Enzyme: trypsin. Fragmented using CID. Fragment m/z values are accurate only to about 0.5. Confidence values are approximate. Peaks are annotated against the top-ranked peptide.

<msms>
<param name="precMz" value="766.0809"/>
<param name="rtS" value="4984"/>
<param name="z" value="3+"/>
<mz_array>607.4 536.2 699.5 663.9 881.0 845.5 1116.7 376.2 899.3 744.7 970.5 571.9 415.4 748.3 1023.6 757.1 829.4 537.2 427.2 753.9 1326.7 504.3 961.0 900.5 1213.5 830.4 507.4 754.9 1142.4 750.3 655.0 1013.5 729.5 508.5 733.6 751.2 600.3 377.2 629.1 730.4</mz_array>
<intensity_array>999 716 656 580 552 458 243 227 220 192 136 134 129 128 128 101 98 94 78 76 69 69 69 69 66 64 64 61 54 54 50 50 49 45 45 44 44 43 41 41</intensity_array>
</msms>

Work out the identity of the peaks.
y1: 376.2
y2: 536.2
y5: 899.3
y6: 970.5
b4: 600.3
b5: 729.5
b8: 1013.5
b8 2+: 507.4
b9: 1142.4
b9 2+: 571.9
b10: 1213.5
b11: 1326.7
b11 2+: 663.9
b12 2+: 699.5
b14 2+: 845.5
b15 2+: 881.0
b16 2+: 961.0
b11-H2O 2+: 655.0
y3 or b10 2+: 607.4
y1 isotope: 377.2
y2 isotope: 537.2

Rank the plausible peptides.
[TMT6plex]-LTGVEGNLEALAEYAC[Carbamidomethyl]K[TMT6plex]
Est. probability: 0.99

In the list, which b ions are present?
b4, b5, b8, b9, b10, b11, b12, b14, b15 and b16.

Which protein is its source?
Alpha-catulin (CTNNAL1, Q9UBT7), residues 423 to 439.

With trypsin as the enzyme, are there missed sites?
Zero.